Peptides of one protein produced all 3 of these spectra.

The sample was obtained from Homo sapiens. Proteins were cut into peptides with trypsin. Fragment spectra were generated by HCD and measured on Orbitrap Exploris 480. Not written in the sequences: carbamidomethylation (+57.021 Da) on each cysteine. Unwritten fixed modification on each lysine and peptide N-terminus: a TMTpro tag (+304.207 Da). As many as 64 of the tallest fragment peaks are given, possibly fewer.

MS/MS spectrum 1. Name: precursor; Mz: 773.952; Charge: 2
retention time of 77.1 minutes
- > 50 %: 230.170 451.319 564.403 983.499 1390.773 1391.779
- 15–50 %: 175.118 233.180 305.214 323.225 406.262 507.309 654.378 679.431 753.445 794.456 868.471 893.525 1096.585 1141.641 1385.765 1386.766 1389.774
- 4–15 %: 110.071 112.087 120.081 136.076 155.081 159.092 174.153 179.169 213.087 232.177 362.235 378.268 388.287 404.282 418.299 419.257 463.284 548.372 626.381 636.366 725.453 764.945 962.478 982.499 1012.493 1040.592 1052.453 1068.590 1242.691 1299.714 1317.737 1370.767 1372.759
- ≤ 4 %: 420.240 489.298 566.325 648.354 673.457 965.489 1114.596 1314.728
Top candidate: TTFVDDIK
Conf.: 0.99
Identified fragments: 120.081 imm. F | 305.214 tag ion | 378.268 a1 | 406.262 b1 | 451.319 y1 | 489.298 b2-H2O | 507.309 b2 | 564.403 y2 | 626.381 a3 | 636.366 b3-H2O | 654.378 b3 | 679.431 y3 | 725.453 a4 | 753.445 b4 | 764.945 precursor-H2O++ | 794.456 y4 | 868.471 b5 | 893.525 y5 | 965.489 b6-H2O | 983.499 b6 | 1040.592 y6 | 1068.590 a7 | 1096.585 b7 | 1141.641 y7

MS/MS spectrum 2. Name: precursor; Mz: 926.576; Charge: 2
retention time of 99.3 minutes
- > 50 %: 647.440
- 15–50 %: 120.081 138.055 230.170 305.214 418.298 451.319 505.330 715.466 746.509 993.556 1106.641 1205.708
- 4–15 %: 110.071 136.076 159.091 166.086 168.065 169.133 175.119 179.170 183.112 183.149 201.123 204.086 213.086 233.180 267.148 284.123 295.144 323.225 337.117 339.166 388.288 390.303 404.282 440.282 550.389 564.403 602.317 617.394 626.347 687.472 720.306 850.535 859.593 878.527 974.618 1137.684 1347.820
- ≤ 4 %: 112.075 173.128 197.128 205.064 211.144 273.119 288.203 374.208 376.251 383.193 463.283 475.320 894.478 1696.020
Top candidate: LSPIYN[+0.9840]LVPVK
Conf.: 0.99
Identified fragments: 136.076 imm. Y | 169.133 internal VP-CO | 183.149 internal PI-CO | 197.128 internal VP | 211.144 internal PI | 305.214 tag ion | 374.208 internal PIY | 390.303 a1 | 418.298 b1 | 451.319 y1 | 505.330 b2 | 550.389 y2 | 602.317 internal PIYN[+0.9840]L | 647.440 y3 | 687.472 a4 | 715.466 b4 | 746.509 y4 | 850.535 a5 | 859.593 y5 | 878.527 b5 | 974.618 y6 | 993.556 b6 | 1106.641 b7 | 1137.684 y7 | 1205.708 b8 | 1347.820 y9

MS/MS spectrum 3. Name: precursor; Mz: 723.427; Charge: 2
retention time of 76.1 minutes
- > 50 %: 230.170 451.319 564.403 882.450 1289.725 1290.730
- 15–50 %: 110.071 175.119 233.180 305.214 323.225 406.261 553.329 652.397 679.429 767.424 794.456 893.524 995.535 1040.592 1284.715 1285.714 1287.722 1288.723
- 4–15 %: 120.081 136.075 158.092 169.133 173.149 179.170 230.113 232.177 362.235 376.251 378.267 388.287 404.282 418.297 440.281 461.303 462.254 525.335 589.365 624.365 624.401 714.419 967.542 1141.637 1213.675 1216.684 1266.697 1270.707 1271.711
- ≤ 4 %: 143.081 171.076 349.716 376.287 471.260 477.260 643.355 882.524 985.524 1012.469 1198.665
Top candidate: TFVDDIK
Conf.: 0.99
Identified fragments: 120.081 imm. F | 305.214 tag ion | 378.267 a1 | 406.261 b1 | 451.319 y1 | 525.335 a2 | 553.329 b2 | 564.403 y2 | 624.401 a3 | 652.397 b3 | 679.429 y3 | 714.419 precursor-H2O++ | 767.424 b4 | 794.456 y4 | 882.450 b5 | 893.524 y5 | 967.542 a6 | 995.535 b6 | 1040.592 y6

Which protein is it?
Complement component C9 (C9, P02748).

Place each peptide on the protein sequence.
TTFVDDIK (317-324), TFVDDIK (318-324), LSPIYNLVPVK (473-483).

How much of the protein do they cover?
Out of 559 residues, 19; that is 3%.